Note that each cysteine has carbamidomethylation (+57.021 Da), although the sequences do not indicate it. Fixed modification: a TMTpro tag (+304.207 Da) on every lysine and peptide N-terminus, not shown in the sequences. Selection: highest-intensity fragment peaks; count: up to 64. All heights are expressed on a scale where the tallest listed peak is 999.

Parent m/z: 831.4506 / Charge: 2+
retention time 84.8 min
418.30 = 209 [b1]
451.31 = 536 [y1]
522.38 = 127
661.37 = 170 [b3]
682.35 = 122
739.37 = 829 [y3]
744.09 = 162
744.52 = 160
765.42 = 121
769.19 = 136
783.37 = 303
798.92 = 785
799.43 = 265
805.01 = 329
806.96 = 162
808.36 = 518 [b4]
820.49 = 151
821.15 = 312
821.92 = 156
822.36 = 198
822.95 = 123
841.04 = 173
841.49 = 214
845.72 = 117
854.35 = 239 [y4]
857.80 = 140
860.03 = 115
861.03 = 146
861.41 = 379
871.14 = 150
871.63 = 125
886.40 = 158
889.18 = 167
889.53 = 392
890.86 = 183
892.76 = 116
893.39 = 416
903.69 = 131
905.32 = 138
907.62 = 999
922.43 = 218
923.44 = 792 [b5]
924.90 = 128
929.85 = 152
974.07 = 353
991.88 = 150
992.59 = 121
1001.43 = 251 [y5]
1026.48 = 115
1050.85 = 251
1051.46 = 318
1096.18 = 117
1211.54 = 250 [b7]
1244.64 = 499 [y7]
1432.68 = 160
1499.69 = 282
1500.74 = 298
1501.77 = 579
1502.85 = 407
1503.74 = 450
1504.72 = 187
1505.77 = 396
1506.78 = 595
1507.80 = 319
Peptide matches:
#1 LGWFDCQK, probability 98%
Modifications: only the fixed ones
Calculated mass: 1660.8892 Da
Bond coverage: 5 of 7
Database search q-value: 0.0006

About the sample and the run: The analysed material came from Macaca mulatta. Recorded for this sample: run type: fraction series; material: seminal fluid; mixed conditions: pre-THC, moderate THC, heavy THC and post-discontinuation samples plus pooled reference. Proteins were subjected to digestion with trypsin. Data acquired on Orbitrap Fusion. Fragment tolerance: 0.5 m/z.